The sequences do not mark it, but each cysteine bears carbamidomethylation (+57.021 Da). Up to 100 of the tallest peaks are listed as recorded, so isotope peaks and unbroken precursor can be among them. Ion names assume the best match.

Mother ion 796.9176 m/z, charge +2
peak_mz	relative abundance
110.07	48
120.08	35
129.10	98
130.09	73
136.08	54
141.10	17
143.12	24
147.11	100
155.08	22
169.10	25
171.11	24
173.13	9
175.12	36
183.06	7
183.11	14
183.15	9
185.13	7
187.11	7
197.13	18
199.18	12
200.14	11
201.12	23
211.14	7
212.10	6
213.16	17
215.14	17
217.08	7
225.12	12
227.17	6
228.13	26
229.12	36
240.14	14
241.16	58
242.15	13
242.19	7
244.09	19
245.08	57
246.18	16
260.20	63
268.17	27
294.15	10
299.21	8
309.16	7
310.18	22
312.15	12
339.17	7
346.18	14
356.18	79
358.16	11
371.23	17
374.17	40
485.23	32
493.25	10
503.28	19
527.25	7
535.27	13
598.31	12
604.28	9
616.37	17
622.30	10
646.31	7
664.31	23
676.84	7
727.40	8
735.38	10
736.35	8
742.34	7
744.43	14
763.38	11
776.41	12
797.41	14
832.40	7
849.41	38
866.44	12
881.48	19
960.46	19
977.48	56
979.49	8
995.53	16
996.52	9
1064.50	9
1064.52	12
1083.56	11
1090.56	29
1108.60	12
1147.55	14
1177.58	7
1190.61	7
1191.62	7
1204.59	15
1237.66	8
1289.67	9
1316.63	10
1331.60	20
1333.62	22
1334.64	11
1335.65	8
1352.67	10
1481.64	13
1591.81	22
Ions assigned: 147.11 -> y1 +K; 260.20 -> y2 +L; 503.28 -> y4 +NE; 616.37 -> y5 +I; 744.43 -> y6 +Q; 881.48 -> y7 +H; 995.53 -> y8 +N; 1108.60 -> y9 +L; 1237.66 -> y10 +E; 1352.67 -> y11 +D; 676.84 -> y11^2; 241.16 -> b2 +(+27.99)-VI; 356.18 -> b3 +D; 485.23 -> b4 +E; 598.31 -> b5 +L; 849.41 -> b7 +NH; 977.48 -> b8 +Q; 1090.56 -> b9 +I; 1204.59 -> b10 +N; 1333.62 -> b11 +E; 129.10 -> y1-H2O; 130.09 -> y1-NH3; 242.19 -> y2-H2O; 371.23 -> y3-H2O; 727.40 -> y6-NH3; 832.40 -> b7-NH3; 1316.63 -> b11-NH3; 213.16 -> a2; 200.14 -> int(LN-CO); 201.12 -> int(ID-CO); 217.08 -> int(DE-CO); 228.13 -> int(LN); 229.12 -> int(ID); 242.15 -> int(QI); 244.09 -> int(NE); 245.08 -> int(DE); 358.16 -> int(IDE); 493.25 -> int(LNHQ); 110.07 -> Imm-H; 1334.64 -> b11 isotope; 1335.65 -> b11 2nd isotope
Potential peptides:
  (+27.99)-VIDELNHQINELK (fairly high, 85%)
  something unlisted (very low, 15%)
PTMs: formylation on the N-terminus
Chemical formula: C69H113N19O24
Calculated monoisotopic mass: 1591.8206 Da
Mass error: +0.0 ppm
Backbone bonds with an ion: 11 of 12

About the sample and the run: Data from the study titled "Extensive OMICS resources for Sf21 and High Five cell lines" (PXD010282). Species in the dataset: Spodoptera frugiperda and Trichoplusia ni. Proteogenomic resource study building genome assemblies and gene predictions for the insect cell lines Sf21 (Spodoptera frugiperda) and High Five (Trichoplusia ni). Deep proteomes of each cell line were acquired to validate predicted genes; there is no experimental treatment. The sample: strain: Sf21; material: cells; extract: tryptic peptides, high pH reversed-phase prefractionated; method: MaxQuant Andromeda peak list, HCD FTMS. The digestion used trypsin. The software merged each recognised isotope cluster into one peak at charge 1.